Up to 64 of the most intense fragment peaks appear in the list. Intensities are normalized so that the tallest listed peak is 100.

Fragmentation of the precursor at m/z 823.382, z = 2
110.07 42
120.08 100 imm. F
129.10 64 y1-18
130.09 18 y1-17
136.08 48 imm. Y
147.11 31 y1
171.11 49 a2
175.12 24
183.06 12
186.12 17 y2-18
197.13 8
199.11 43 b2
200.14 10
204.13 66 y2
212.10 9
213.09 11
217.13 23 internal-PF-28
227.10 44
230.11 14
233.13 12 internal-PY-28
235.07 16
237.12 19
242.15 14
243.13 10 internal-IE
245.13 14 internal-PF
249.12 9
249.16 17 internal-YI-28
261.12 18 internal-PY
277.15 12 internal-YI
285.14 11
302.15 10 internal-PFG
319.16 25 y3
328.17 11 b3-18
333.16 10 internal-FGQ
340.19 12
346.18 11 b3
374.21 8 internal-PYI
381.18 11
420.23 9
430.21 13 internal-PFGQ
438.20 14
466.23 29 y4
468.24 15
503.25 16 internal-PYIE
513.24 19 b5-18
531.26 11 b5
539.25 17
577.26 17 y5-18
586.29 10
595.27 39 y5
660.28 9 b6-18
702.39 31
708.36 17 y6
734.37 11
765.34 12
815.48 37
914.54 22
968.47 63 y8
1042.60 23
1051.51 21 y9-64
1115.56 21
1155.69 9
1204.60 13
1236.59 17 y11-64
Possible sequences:
* TPFGQM(ox)PYIEFDGK (confidence 99%)
Modifications: oxidation on M6
Molecular formula: C76H108N16O23S
Calculated mass: 1644.7494 Da
Cleavages seen: 10 of 13
Order not fixed by the main ion series: T1-P2, G4-Q5, P7-Y8

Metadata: Organisms in this study: Spodoptera frugiperda and Trichoplusia ni. Sample details: strain: Sf21; material: cells; extract: tryptic peptides, high pH reversed-phase prefractionated; method: MaxQuant Andromeda peak list, HCD FTMS. Proteolytic enzyme: trypsin. The peak lists were processed by MaxQuant, which moves fragments of known charge to their 1+ m/z.